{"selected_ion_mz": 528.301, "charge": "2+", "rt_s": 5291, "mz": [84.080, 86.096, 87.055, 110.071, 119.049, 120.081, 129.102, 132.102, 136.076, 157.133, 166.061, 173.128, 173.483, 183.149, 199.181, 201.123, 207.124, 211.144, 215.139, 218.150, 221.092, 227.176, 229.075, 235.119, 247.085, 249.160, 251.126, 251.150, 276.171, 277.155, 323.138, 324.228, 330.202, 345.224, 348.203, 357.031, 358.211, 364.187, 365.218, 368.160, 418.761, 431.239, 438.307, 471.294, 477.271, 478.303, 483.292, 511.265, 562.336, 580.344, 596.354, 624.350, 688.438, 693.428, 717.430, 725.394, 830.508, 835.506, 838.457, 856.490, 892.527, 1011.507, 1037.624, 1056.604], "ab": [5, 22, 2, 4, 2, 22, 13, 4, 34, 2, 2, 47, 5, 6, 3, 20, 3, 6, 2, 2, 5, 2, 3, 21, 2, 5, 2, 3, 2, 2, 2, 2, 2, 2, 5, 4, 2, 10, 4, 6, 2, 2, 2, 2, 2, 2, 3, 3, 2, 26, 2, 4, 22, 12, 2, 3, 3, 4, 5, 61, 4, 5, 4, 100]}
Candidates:
* YGFPIIFKA | almost certain, 99%
PTMs: none; Chemical formula: C55H78N10O11; Theoretical neutral mass: 1054.5852 Da; Intensity explained: 29%; Bonds covered: 6 of 8; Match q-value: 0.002; From protein: Pyruvate carboxylase, mitochondrial (PC, P11498); Protein positions: 187-195; Protein's organism: Homo sapiens; Neutral mass: 1054.587 Da; Order not fixed by the main ion series: P4-I5, K8-A9
Identified fragments:
218.150 y2
365.218 y3
478.303 y4
688.438 y6
835.506 y7
892.527 y8
221.092 b2
368.160 b3
838.457 b7
201.123 y2-17
324.228 int. PII
358.211 int. FPI
471.294 int. FPII
84.080 immonium K-17
86.096 immonium L/I
120.081 immonium F
136.076 immonium Y

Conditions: Sample source (organism): Homo sapiens. Experimental condition: run type: fraction series; strain: SK-N-MC expressing HLA-A*02:01; material: cells; health: Ewing sarcoma; treatment: untreated; extract: HLA class I peptides (bb7.2 immunoprecipitation); fraction: 8. Enzyme field: none; sample not digested. Analysis was carried out on Orbitrap Fusion.